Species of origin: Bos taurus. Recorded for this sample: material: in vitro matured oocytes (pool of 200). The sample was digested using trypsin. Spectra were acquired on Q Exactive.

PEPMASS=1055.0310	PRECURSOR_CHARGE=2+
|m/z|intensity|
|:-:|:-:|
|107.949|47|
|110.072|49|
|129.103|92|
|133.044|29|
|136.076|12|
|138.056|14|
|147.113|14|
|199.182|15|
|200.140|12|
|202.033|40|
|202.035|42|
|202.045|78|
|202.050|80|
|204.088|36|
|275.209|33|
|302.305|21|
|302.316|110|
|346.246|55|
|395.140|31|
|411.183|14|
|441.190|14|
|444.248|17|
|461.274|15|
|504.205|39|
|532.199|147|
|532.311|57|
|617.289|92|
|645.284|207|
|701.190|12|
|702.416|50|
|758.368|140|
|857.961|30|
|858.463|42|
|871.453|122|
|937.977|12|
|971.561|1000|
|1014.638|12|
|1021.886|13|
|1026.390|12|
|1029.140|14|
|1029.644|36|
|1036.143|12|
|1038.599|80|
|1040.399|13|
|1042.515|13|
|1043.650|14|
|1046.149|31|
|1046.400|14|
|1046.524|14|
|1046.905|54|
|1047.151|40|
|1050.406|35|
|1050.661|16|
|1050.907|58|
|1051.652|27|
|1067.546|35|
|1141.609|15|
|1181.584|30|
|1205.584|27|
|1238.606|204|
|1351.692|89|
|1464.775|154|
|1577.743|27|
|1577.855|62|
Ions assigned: {"y1": 147.113, "y2": 275.209, "y3": 346.246, "y4": 461.274, "y5": 532.311, "y7": 702.416, "y10": 1067.546, "y11": 1181.584, "y12": 1238.606, "y13": 1351.692, "y14": 1464.775, "y15": 1577.855, "y16++": 857.961, "y17++": 937.977, "b3": 395.140, "b4": 532.199, "b5": 645.284, "b6": 758.368, "b7": 871.453, "b9": 1042.515, "b10": 1205.584, "b14": 1577.743, "y1-H2O": 129.103, "y4-NH3": 444.248, "a4": 504.205, "a5": 617.289, "precursor-NH3++": 1046.524, "AK internal": 200.140, "C(cam)HI internal": 411.183, "imm(H)": 110.072, "imm(C(cam))": 133.044, "imm(Y)": 136.076, "y16++ M+1": 858.463}
Interpretation: AYC(cam)HILLGNYSDAVADAKK
Estimated confidence: very strong
Modified residues: carbamidomethylation on C3
Elemental formula: C93H145N25O29S
Error: +5.4 ppm
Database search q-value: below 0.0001
Source protein: Protein SGT1 homolog (SUGT1, Q2KIK0)
Protein positions: 53-71